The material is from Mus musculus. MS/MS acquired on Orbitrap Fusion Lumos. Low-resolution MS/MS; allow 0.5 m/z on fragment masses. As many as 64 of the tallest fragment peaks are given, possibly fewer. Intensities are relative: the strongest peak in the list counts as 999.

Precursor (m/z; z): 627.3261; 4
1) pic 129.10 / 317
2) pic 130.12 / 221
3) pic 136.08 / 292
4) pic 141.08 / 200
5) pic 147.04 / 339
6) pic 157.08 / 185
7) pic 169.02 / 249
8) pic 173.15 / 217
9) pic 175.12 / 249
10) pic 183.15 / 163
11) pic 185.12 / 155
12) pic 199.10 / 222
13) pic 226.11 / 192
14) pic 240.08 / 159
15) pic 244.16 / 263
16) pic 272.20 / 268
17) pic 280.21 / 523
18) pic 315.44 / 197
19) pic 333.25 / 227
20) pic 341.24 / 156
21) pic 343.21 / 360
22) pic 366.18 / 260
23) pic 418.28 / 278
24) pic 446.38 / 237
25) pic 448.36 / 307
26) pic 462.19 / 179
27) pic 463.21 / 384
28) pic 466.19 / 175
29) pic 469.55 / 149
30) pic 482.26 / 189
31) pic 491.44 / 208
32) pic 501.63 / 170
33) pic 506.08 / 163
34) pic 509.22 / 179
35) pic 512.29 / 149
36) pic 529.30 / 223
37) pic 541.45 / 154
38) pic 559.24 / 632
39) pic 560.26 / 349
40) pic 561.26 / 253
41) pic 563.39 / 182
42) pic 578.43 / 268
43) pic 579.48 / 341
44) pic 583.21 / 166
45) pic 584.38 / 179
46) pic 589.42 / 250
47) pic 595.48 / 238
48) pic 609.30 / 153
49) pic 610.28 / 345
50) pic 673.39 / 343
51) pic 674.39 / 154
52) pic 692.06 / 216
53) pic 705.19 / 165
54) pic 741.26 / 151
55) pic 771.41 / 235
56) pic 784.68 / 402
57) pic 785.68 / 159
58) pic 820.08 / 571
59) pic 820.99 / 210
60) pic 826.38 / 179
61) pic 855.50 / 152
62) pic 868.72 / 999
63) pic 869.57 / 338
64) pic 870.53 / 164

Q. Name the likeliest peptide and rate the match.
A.
1) KPAS(+79.97)PPLPAGQQERPSLIPETGR, probability 99%

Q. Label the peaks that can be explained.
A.
y1: 175.12
y3: 333.25
y4: 462.19
y5: 559.24
y12^2: 692.06
y14^2: 784.68
y15^2: 820.08
y16^2: 868.72
y16^3: 579.48
b2: 226.11
b7: 771.41
y1-H2O: 157.08
y8-NH3: 855.50
b4-H3PO4: 366.18
b5-H3PO4: 463.21
b7-H3PO4: 673.39
y5^2 or b3-NH3: 280.21
b7-H3PO4+i: 674.39

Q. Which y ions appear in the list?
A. y1, y3, y4, y5, y12, y14, y15 and y16.

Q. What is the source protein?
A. Capping protein-inhibiting regulator of actin dynamics (Cracd, Q5PR69), residues 1097 to 1119.

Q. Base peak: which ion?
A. m/z 868.72 is labelled y16^2, which refers to the last 16 residues (PAGQQERPSLIPETGR), charge 2+.